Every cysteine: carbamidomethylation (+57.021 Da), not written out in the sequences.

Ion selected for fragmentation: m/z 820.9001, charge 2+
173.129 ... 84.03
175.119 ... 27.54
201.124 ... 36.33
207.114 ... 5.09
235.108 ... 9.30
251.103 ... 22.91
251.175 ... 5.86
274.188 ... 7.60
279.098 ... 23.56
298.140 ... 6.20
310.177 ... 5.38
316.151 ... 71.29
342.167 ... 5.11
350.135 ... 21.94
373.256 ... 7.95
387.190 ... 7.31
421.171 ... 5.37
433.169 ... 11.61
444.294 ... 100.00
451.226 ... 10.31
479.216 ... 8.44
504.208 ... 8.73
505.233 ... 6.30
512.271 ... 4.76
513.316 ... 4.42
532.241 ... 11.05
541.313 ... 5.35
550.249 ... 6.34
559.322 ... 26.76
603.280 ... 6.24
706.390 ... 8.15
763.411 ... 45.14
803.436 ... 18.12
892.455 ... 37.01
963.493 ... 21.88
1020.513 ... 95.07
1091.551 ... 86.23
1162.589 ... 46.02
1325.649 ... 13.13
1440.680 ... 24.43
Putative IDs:
  TVDYAAGAEGFN[+0.9840]AVVR | almost certain, 99%
Theoretical neutral mass: 1639.7842 Da | Precursor mass error: +0.9 ppm | Cleavages seen: 14 of 15 | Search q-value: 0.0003 | Precursor neutral mass: 1639.786 Da
Assignments: 173.129: a2 | 175.119: y1 | 201.124: b2 | 207.114: YA-CO internal | 235.108: YA internal | 251.103: DY-CO internal | 274.188: y2 | 279.098: DY internal | 298.140: b3-H2O | 316.151: b3 | 350.135: DYA internal | 373.256: y3 | 421.171: DYAA internal | 444.294: y4 | 479.216: b4 | 532.241: b5-H2O | 550.249: b5 | 559.322: y5 | 603.280: b6-H2O | 706.390: y6 | 763.411: y7 | 892.455: y8 | 963.493: y9 | 1020.513: y10 | 1091.551: y11 | 1162.589: y12 | 1325.649: y13 | 1440.680: y14

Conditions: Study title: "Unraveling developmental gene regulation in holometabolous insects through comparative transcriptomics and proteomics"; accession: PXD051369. organism=Bombyx mori. Conditions of this sample: material: whole animal; time: pupa, day 3 post-pupation; stage: pupa. Protein digestion was performed with trypsin. Acquisition: HCD on Orbitrap Exploris 480.